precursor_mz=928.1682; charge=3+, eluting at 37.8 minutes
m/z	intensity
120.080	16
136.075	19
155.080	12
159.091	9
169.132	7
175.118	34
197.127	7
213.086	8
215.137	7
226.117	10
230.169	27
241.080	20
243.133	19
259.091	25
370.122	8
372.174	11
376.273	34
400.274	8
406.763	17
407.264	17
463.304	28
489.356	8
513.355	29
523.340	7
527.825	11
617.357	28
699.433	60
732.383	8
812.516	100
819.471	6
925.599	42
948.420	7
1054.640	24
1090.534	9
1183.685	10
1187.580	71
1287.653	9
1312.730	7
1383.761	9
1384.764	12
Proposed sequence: [TMT6plex]-GLLWLLEEEALVPGATEDTLLDR (99%)
Calculated mass: 2781.5003 Da; Precursor error: -6.3 ppm; Backbone bonds with an ion: 14 of 22; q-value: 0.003; Stretches of unproven order: G1-L2, L11-V12, G14-E17, T19-D22
Annotation:
internal PG	155.080
imm. W	159.091
internal VP-CO	169.132
y1	175.118
internal VP	197.127
internal TL	215.137
internal PGA	226.117
intact tag	230.169
internal EE-H2O	241.080
internal LE	243.133
internal EE	259.091
internal LEE	372.174
b2	400.274
b3	513.355
y5	617.357
b4	699.433
y6	732.383
b5	812.516
b6	925.599
b7	1054.640
y10	1090.534
b8	1183.685
y11	1187.580
b9	1312.730
b10	1383.761
b10 isotope	1384.764

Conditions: Proteolysis: trypsin. Ions fragmented via HCD.